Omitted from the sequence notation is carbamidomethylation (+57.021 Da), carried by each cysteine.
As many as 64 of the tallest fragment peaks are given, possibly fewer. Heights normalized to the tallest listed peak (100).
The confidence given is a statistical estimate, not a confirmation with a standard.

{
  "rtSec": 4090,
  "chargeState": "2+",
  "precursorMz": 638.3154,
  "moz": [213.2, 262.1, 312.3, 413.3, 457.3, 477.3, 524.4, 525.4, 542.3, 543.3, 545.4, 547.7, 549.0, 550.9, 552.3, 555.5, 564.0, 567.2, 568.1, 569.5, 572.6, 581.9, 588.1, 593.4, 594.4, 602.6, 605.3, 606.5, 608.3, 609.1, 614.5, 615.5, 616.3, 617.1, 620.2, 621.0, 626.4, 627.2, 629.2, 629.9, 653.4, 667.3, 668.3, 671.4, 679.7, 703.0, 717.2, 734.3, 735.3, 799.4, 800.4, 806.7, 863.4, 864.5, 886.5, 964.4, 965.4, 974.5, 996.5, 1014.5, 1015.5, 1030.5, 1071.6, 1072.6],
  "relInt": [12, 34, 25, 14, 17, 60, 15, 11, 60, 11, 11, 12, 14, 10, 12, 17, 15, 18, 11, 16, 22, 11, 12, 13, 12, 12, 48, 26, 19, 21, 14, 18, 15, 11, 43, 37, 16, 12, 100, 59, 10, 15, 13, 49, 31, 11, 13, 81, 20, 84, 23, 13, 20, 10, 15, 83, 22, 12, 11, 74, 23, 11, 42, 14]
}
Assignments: [(213.2, "b2+"), (262.1, "y2+"), (312.3, "b3+"), (413.3, "b4+"), (477.3, "y4+"), (524.4, "b5-H2O+"), (542.3, "b5+"), (543.3, "b5+ M+1"), (605.3, "y5+"), (629.2, "precursor-H2O++"), (653.4, "b6-H2O+"), (671.4, "b6+"), (734.3, "y6+"), (735.3, "y6+ M+1"), (799.4, "b7+"), (800.4, "b7+ M+1"), (863.4, "y7+"), (864.5, "y7+ M+1"), (886.5, "b8+"), (964.4, "y8+"), (965.4, "y8+ M+1"), (996.5, "b9-H2O+"), (1014.5, "b9+"), (1015.5, "b9+ M+1"), (1071.6, "b10+"), (1072.6, "b10+ M+1")]
Putative IDs:
1. VLVTEEQSQGW (99%)
Modified residues: none
Chemical formula: C56H86N14O20
Explained intensity: 59%
Bond coverage: 9 of 10
Source protein: T-cell antigen CD7 (CD7, P09564)
Organism: Homo sapiens
Measured neutral mass: 1274.616 Da
Order not fixed by the main ion series: V1-L2

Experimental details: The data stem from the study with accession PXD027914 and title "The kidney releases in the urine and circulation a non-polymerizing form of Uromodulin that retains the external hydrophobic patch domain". The sample originates from Homo sapiens. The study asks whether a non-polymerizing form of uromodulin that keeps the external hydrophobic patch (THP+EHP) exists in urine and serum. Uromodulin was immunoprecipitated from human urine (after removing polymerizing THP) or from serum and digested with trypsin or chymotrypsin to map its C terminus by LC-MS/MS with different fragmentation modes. Sample conditions: method: Orbitrap Fusion Lumos, chymotrypsin digest, CID. Enzymatic digestion was performed using chymotrypsin. Fragmented using CID. Expect fragment mass errors of up to 0.5 m/z.